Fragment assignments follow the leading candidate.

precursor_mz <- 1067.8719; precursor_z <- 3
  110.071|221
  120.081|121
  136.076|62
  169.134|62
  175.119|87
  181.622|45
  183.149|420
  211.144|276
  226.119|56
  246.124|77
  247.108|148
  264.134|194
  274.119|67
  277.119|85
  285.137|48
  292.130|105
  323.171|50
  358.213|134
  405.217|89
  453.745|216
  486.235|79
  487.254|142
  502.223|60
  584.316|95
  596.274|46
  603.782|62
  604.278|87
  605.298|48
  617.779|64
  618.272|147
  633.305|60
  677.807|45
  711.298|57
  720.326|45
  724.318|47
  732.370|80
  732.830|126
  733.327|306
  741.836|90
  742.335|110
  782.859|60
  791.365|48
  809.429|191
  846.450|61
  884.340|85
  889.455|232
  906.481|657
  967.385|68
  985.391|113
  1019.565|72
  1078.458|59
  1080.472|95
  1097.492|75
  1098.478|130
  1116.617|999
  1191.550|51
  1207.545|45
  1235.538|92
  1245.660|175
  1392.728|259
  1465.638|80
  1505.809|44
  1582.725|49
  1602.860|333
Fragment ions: 110.07 is Imm-H, 120.08 is Imm-F, 136.08 is Imm-Y, 175.12 is y1, 183.15 is int(PI-CO), 211.14 is int(PI), 226.12 is int(PQ), 264.13 is a2, 274.12 is b2-H2O, 277.12 is int(FE), 285.14 is int(HF), 292.13 is b2, 323.17 is int(PPQ), 358.21 is int(PIF), 405.22 is b3, 453.75 is y7 2+, 486.24 is int(PPQY), 487.25 is int(PIFE), 502.22 is b4-H2O, 584.32 is y4, 617.78 is b10-H2O 2+, 618.27 is b10-NH3 2+, 633.31 is int(PPQYF), 732.37 is int(PPQYFV), 741.84 is b12-H2O 2+, 742.34 is b12-NH3 2+, 791.37 is b13-H2O 2+, 809.43 is y6, 884.34 is b7-NH3, 889.46 is y7-NH3, 906.48 is y7, 985.39 is b8-NH3, 1019.57 is y8, 1097.49 is b9-H2O, 1098.48 is b9-NH3, 1116.62 is y9, 1235.54 is b10-NH3, 1245.66 is y10, 1392.73 is y11, 1505.81 is y12, 1582.73 is b13-NH3, 1602.86 is y13
Suggested sequence: QYIDEDHTLHFTVPIFEPLPPQYFVR
Reliability: fairly high
Chemical formula: C153H217N35O41; Mass error: -1.0 ppm; Explained intensity: 80%; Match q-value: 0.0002; Observed mass: 3200.594 Da

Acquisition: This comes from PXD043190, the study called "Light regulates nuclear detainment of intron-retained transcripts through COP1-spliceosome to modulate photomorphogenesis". Source species: Arabidopsis thaliana. The sample: genotype: DCS3 overexpression (HA tag); treatment: immunoprecipitation bait DCS3 (HA tag). The proteins underwent trypsin digestion. The spectra come from Orbitrap Fusion, and fragmentation was by HCD.